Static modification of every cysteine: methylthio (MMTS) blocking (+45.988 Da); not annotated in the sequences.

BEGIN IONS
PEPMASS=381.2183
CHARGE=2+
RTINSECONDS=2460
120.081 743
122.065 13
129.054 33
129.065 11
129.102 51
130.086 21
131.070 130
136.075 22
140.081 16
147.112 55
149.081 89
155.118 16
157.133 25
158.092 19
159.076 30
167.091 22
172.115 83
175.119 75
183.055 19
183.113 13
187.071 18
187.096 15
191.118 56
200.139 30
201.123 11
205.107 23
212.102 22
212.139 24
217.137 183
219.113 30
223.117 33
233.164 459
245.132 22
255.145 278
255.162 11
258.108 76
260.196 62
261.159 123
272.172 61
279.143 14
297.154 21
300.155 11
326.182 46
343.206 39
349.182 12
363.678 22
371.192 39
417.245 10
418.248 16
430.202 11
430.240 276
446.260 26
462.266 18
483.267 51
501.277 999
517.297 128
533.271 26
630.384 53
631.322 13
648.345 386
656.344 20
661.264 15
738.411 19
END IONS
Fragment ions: y1 at 175.119; y2 at 272.172; y3 at 343.206; y4 at 430.240; y5 at 501.277; y6 at 648.345; b2 at 261.159; y1-NH3 at 158.092; y2-NH3 at 255.145; y3-NH3 at 326.182; y5-H2O at 483.267; y6-NH3 at 631.322; a2 at 233.164; internal-AS at 159.076; internal-FA-CO at 191.118; internal-FA at 219.113; imm(F) at 120.081
Peptide candidates:
#1 LFASAPR 99%
PTMs: none
Elemental formula: C35H56N10O9
Explained intensity: 70%
Protein match: HTH La-type RNA-binding domain-containing protein (AXG93_3932s1120, A0A176VHF9)
Taxon: Marchantia polymorpha

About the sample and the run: Organism(s): Marchantia polymorpha. The protease used was trypsin. The measurements used Orbitrap Exploris 480 as the mass spectrometer and HCD for fragmentation.